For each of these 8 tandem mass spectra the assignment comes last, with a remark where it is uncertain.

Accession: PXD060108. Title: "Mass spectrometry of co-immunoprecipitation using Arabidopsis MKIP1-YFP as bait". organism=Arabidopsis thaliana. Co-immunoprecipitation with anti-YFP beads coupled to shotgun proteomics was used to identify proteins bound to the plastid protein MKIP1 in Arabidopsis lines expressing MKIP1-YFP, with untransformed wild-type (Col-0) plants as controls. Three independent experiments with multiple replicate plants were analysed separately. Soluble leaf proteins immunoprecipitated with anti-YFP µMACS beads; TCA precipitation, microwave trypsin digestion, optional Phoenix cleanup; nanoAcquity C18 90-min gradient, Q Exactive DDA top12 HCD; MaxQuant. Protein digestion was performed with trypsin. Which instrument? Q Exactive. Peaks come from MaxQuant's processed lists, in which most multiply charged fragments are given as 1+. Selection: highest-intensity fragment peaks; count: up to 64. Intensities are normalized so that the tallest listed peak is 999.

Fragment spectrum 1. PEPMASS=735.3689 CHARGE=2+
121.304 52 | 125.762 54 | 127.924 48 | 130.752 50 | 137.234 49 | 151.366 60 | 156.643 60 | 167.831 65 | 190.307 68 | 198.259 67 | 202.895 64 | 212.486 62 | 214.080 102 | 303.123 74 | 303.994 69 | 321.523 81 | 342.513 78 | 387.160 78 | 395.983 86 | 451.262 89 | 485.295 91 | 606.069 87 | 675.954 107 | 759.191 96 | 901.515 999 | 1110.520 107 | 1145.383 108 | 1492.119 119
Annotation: none made
Call: not identified

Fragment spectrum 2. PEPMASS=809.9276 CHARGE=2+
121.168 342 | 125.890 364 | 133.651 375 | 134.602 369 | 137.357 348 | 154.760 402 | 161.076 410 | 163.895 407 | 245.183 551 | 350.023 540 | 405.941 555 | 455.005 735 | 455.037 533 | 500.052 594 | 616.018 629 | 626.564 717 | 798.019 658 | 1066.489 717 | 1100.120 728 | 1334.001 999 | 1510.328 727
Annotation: none made
Call: unidentified

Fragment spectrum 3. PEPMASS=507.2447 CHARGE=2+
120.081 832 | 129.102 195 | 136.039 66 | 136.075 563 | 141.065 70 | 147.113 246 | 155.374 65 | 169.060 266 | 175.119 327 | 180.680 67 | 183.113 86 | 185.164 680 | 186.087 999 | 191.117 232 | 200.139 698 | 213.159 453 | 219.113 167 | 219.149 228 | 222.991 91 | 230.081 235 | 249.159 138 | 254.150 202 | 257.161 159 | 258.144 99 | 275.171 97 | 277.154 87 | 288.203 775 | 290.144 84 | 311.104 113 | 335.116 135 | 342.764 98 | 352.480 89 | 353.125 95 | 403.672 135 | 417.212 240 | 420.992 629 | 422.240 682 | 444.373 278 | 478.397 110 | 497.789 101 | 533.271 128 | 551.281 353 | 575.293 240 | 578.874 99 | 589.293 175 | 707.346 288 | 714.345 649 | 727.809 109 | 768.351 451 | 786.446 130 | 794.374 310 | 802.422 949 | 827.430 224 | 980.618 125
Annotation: none made
Call: not identified

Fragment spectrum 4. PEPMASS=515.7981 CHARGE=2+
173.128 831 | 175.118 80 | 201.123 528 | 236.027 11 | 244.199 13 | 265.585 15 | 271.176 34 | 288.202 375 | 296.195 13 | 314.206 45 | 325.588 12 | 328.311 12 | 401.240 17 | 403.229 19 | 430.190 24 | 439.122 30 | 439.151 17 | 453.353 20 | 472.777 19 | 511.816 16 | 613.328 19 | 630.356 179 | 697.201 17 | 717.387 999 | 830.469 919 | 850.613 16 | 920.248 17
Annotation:
717.387 y6
830.469 y7
173.128 a2
201.123 b2
630.356 y5
175.118 y1
314.206 b3
613.328 y5-NH3
401.240 b4
296.195 b3-H2O
Call: SLLSVIDQR (very low); or SLLVSIDQR (very low)
These differ by one swap of neighbours.

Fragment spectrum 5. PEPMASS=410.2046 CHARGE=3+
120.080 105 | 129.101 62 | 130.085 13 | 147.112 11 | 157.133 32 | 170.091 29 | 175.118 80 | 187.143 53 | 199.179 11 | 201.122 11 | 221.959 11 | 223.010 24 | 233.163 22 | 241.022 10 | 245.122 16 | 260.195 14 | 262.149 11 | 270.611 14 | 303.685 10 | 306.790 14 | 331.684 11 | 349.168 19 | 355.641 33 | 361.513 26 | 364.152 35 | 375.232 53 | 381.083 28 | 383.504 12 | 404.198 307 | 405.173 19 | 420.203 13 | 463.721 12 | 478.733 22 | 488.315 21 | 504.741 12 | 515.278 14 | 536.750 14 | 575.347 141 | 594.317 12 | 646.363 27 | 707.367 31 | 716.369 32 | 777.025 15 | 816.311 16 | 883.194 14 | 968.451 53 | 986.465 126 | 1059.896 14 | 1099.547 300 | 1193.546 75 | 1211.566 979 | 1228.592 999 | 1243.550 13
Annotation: none made
Call: unidentified

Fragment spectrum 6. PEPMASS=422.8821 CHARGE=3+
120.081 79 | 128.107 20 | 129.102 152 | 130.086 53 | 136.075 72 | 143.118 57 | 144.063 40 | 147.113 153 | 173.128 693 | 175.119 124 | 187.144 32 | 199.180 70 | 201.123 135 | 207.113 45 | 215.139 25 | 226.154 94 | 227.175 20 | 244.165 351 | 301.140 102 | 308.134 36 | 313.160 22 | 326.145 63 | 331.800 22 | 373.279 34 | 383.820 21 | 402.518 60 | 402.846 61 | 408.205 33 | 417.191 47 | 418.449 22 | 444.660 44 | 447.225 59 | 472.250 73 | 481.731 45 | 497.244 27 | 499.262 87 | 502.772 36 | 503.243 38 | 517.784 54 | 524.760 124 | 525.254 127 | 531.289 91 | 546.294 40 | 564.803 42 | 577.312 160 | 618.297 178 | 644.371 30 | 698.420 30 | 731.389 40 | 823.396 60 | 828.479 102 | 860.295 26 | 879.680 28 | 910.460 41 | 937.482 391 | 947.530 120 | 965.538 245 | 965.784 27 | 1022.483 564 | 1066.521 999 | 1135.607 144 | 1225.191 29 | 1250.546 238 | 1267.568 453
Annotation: none made
Call: no reliable match

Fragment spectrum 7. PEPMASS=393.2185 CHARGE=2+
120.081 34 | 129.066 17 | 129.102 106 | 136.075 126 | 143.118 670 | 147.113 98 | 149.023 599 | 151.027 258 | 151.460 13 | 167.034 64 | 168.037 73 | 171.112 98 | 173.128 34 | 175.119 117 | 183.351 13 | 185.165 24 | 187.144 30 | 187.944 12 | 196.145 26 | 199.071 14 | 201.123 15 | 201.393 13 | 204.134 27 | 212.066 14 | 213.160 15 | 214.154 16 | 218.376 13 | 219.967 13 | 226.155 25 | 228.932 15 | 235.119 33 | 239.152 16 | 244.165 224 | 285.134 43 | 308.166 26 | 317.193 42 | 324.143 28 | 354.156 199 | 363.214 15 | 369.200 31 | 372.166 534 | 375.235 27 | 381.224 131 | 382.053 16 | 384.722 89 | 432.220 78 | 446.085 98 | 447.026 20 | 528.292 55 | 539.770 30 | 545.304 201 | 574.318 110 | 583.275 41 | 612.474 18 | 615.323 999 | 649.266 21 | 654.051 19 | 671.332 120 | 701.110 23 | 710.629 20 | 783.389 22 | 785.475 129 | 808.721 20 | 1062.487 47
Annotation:
615.323 y5
143.118 a2
372.166 int SFH
244.165 y2
354.156 int SFH-H2O
381.224 y3
129.102 y1-H2O
147.113 y1
171.112 b2
528.292 y4
120.081 imm F
308.166 y5++
226.155 y2-H2O
363.214 y3-H2O
Call: GLSFHPK (high)
Modifications: none | Theoretical neutral mass: 784.4232 Da | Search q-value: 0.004

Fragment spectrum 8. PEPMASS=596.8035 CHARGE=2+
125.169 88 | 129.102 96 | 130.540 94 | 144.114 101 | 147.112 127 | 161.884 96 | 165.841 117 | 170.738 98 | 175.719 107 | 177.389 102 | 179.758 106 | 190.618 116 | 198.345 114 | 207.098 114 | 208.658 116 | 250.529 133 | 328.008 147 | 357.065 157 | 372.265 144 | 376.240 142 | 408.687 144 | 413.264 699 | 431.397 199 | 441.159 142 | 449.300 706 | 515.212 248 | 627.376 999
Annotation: none made
Call: not identified